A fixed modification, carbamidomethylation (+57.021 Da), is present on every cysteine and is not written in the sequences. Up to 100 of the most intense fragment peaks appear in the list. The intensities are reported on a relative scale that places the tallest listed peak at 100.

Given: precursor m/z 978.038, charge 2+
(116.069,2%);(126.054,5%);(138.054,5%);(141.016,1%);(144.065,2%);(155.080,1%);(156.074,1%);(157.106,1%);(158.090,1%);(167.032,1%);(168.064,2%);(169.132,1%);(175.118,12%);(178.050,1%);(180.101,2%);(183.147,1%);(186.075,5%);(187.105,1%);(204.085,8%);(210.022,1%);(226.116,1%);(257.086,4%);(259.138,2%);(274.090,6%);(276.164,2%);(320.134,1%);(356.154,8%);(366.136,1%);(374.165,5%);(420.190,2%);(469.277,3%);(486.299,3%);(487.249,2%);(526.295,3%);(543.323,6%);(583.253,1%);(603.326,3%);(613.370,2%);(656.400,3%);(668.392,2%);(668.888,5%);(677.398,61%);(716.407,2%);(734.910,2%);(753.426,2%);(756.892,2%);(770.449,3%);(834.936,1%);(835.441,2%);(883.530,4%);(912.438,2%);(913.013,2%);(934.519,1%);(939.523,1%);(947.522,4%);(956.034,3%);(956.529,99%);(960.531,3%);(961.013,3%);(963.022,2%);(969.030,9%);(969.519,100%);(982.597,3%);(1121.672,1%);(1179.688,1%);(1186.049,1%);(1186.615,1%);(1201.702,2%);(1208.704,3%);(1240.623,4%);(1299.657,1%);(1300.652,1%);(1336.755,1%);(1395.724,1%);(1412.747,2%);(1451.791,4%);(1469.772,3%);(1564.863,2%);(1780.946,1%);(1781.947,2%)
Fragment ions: 175.118 -> y_1 | 276.164 -> y_2 | 486.299 -> y_4 | 543.323 -> y_5 | 656.400 -> y_6 | 770.449 -> y_7 | 883.530 -> y_8 | 982.597 -> y_9 | 613.370 -> y_11^2 | 677.398 -> y_12^2 | 734.910 -> y_13^2 | 913.013 -> y_17^2 | 374.165 -> b_4 | 487.249 -> b_5 | 1299.657 -> b_12 | 1412.747 -> b_13 | 1469.772 -> b_14 | 1780.946 -> b_17 | 157.106 -> y_1-H2O | 158.090 -> y_1-NH3 | 259.138 -> y_2-NH3 | 469.277 -> y_4-NH3 | 526.295 -> y_5-NH3 | 753.426 -> y_7-NH3 | 1121.672 -> y_10-NH3 | 1208.704 -> y_11-NH3 | 1336.755 -> y_12-NH3 | 668.392 -> y_12-H2O^2 | 668.888 -> y_12-NH3^2 | 1451.791 -> y_13-NH3 | 1564.863 -> y_14-NH3 | 257.086 -> b_3-H2O | 356.154 -> b_4-H2O | 1395.724 -> b_13-NH3 | 969.030 -> parent-H2O^2 | 969.519 -> parent-NH3^2 | 155.080 -> internal-GP | 187.105 -> internal-SV | 1300.652 -> b_12 M+1 | 1781.947 -> b_17 M+1
ID: [Carbamyl]-SGSVIDQSRVLNLGPITR (very high, 99%)
Formula: C82H143N27O28; Bonds covered: 13 of 17; Organism: Homo sapiens; Precursor neutral mass: 1954.061 Da; Order taken from the database: G2-V4, S8-R9, P15-I16

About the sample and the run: The analysed material came from Homo sapiens. Urine ultrafiltration separating proteins (retentate, digested) from endogenous peptides (filtrate); each fractionated into pooled fractions (3-5, 6, 7-9); LC-MS/MS on Q Exactive, duplicate injections. Experimental condition: material: urine; clinical group: healthy; extract: endogenous peptide fraction (ultrafiltrate); fraction: fraction 6; method: LC-MS/MS, Q Exactive. Fragmentation was done with HCD.